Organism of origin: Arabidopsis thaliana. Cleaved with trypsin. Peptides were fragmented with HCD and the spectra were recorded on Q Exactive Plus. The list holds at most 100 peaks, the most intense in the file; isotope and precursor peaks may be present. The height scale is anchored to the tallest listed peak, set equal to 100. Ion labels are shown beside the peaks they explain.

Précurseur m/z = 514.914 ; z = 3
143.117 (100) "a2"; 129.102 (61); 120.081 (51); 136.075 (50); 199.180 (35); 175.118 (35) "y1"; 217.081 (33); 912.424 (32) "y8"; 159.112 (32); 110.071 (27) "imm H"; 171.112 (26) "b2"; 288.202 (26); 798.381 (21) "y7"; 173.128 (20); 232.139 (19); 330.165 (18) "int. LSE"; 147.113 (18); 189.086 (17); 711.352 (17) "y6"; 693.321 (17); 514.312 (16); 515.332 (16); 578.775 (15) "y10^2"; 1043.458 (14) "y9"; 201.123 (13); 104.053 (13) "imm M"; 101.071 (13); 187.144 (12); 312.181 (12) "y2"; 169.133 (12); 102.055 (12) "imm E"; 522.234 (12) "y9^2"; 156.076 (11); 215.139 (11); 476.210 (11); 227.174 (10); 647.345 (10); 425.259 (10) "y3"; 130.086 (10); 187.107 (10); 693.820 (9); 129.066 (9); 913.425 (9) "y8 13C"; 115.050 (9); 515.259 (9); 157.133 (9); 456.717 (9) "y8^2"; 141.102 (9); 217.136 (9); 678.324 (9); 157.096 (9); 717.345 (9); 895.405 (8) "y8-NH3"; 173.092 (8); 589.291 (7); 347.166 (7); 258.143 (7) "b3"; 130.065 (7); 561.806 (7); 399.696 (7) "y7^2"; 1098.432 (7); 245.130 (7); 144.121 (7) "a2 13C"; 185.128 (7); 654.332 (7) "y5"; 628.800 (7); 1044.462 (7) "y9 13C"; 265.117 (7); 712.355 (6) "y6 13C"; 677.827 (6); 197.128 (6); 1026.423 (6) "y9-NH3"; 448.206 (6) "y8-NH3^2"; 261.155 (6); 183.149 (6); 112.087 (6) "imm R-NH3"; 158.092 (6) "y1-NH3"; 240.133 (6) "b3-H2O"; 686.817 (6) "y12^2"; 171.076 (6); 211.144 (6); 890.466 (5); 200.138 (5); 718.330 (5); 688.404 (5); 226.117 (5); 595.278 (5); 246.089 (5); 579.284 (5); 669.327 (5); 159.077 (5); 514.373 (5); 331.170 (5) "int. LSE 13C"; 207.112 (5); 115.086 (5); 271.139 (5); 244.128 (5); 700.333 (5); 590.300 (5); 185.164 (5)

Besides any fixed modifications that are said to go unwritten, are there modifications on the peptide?
No reportable modification.

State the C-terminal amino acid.
That is arginine (R).

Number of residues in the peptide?
It has 14 residues.

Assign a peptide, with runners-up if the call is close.
GLSELMNSGNDIHR - 0.99

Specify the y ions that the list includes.
y1, y2, y3, y5, y6, y7, y8, y9, y10 and y12.

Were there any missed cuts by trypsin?
No.

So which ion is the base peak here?
For m/z 143.117, the assignment is a2: the first 2 residues (GL), charge 1+, minus CO.

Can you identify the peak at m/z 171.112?
The ion b2 gives the peak at m/z 171.112; it corresponds to the first 2 residues (GL), charge 1+.